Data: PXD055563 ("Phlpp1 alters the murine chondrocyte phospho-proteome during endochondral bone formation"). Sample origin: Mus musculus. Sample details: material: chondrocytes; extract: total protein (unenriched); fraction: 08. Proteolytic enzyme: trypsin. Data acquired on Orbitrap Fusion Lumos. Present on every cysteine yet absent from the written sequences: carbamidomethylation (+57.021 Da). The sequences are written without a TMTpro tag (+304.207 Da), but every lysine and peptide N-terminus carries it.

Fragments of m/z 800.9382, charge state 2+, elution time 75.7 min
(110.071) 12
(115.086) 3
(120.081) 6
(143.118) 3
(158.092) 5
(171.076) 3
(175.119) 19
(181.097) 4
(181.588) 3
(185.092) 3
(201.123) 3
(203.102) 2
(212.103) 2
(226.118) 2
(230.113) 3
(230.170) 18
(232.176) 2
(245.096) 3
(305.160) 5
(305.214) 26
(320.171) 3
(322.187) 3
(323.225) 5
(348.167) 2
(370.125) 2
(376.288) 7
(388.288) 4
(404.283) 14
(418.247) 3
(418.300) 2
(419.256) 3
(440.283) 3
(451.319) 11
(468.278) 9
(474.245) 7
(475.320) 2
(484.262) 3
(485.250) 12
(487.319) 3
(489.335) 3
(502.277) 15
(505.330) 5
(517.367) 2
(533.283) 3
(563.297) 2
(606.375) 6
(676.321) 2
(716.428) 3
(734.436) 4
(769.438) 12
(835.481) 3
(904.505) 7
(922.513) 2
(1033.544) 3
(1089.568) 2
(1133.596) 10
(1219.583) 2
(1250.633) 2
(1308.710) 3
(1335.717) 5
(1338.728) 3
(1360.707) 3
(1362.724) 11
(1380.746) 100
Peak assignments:
| m/z | ion |
|---|---|
| 175.119 | y1 |
| 322.187 | y2 |
| 404.283 | b1 |
| 505.330 | b2 |
| 606.375 | b3 |
| 734.436 | b4 |
| 835.481 | b5 |
| 922.513 | b6 |
| 158.092 | y1-NH3 |
| 305.160 | y2-NH3 |
| 502.277 | y4-CH4SO |
| 1133.596 | y10-CH4SO |
| 487.319 | b2-H2O |
| 716.428 | b4-H2O |
| 904.505 | b6-H2O |
| 376.288 | a1 |
| 120.081 | immonium F |
| 305.214 | cleaved tag |
Matches:
1. VTTQTSLPM[Oxidation]FR 0.99
PTMs: oxidation on M9
Molecular formula: C64[13C]7H118N16[15N]2O21S
Explained intensity: 33%
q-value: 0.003
Source protein: Sorting nexin-1 (Snx1, Q9WV80)
Location: 167-177
Protein's organism: Mus musculus